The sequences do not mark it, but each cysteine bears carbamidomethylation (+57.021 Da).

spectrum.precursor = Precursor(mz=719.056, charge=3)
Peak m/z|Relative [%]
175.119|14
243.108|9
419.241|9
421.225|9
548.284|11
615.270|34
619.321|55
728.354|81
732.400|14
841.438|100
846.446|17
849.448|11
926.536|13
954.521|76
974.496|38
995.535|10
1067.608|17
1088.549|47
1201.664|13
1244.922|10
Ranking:
#1 RDDIDIILINQNIAEMIR | 99%
PTMs: none | Explained intensity: 90% | Cleavages seen: 12 of 17 | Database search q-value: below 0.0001 | Protein's organism: Nezara viridula
Ion assignments:
175.119 y1+
243.108 internal NQ
419.241 y3+
421.225 b7++
548.284 y4+
615.270 b5+
619.321 y5+
728.354 b6+
732.400 y6+
841.438 b7+
846.446 y7+
954.521 b8+
974.496 y8+
1067.608 b9+
1088.549 y9+

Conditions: Derived from Nezara viridula. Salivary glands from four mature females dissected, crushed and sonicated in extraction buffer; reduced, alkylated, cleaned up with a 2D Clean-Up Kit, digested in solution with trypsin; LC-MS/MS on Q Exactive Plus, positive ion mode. Recorded for this sample: material: salivary glands; sex and stage: mature female; extract: soluble protein extract, trypsin digest. Digestion enzyme: trypsin. Measured on Q Exactive Plus.